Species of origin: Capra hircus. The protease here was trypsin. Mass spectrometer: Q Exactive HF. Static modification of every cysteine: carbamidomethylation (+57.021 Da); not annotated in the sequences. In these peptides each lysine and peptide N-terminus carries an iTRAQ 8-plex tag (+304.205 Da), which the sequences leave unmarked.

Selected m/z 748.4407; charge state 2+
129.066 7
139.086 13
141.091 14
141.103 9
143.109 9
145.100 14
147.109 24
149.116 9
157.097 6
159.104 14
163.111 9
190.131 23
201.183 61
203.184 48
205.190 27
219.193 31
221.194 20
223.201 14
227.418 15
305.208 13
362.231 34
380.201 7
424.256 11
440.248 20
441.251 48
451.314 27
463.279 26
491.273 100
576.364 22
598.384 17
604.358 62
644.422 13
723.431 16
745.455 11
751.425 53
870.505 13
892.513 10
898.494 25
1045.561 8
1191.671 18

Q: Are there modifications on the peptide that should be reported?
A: No, none.

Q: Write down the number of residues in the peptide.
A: The peptide has 7 residues.

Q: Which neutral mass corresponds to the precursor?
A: 1494.867 Da, the result of (m/z minus 1.00728) times 2.

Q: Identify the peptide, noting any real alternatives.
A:
- GEIFFFK: 0.95

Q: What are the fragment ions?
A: 491.273 b2 | 604.358 b3 | 751.425 b4 | 362.231 b1 | 451.314 y1 | 463.279 a2 | 898.494 b5 | 576.364 a3 | 598.384 y2 | 723.431 a4 | 745.455 y3 | 892.513 y4 | 1045.561 b6

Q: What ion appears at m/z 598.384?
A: What appears at m/z 598.384 is y2, namely the last 2 residues (FK), charge 1+.

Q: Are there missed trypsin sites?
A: None were missed.

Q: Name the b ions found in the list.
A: b1, b2, b3, b4, b5 and b6.